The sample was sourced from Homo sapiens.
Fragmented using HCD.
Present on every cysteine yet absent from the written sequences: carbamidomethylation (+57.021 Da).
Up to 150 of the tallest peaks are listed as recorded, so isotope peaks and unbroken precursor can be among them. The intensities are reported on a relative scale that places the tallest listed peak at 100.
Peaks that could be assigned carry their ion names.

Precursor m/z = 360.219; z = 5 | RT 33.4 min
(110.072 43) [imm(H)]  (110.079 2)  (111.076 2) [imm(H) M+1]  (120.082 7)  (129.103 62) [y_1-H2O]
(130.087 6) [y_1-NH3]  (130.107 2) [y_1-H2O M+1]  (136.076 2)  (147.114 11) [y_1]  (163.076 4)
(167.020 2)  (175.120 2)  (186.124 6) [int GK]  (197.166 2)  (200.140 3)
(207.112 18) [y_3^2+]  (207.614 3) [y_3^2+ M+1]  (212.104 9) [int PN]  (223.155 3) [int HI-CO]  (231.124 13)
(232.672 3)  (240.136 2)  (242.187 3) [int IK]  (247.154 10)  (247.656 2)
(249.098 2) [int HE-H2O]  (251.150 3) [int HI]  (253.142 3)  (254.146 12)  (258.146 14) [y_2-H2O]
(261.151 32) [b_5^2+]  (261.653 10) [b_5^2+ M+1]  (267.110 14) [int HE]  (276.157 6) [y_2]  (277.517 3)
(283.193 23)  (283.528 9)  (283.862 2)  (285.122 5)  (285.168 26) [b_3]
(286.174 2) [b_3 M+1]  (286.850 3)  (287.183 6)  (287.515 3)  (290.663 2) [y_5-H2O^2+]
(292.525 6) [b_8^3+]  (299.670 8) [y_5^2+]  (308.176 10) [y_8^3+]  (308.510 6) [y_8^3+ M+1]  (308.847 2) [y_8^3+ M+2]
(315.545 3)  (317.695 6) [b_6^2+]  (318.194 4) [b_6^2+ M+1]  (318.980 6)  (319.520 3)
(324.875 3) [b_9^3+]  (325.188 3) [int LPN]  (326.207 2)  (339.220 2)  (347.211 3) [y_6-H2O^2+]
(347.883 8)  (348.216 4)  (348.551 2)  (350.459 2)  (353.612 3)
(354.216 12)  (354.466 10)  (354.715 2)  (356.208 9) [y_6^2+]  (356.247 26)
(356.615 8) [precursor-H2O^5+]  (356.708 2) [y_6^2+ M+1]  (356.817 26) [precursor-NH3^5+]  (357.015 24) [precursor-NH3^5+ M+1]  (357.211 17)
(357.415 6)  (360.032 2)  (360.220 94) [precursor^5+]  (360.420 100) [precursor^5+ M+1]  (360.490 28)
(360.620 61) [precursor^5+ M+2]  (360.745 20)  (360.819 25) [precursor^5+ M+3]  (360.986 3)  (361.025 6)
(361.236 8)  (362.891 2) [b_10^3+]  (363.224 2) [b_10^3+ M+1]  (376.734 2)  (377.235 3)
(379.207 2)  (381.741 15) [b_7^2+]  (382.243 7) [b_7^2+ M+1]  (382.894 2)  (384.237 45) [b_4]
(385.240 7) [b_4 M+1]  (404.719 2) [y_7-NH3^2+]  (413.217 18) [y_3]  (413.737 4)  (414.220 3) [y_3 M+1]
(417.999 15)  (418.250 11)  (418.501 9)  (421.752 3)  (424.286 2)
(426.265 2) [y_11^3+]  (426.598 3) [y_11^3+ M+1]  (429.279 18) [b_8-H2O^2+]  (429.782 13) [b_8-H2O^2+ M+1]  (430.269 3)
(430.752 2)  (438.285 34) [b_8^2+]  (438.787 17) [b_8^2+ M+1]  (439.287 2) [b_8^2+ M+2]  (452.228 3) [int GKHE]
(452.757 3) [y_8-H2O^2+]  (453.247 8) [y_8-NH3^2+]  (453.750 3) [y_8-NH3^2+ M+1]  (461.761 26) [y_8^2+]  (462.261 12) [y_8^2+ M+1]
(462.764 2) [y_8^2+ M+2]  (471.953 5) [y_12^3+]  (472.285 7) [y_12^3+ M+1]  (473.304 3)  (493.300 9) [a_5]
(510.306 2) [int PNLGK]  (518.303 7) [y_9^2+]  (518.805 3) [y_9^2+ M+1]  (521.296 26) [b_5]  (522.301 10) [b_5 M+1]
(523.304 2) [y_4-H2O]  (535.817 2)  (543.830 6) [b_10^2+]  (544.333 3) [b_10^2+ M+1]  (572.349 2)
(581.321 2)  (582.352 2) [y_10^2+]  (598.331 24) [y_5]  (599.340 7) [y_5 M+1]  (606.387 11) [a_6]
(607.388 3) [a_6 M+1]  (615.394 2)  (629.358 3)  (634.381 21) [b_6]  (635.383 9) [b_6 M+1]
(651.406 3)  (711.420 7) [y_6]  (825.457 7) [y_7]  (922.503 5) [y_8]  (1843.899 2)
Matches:
  RAGVHIKLPNLGKHEK, probability 0.99
Modifications: none
Formula: C80H137N27O20
Calculated monoisotopic mass: 1796.0533 Da
Explained intensity: 75%
Source protein: Creatine kinase B-type (CKB, P12277)
Position in protein: 292-307
Neutral mass: 1796.059 Da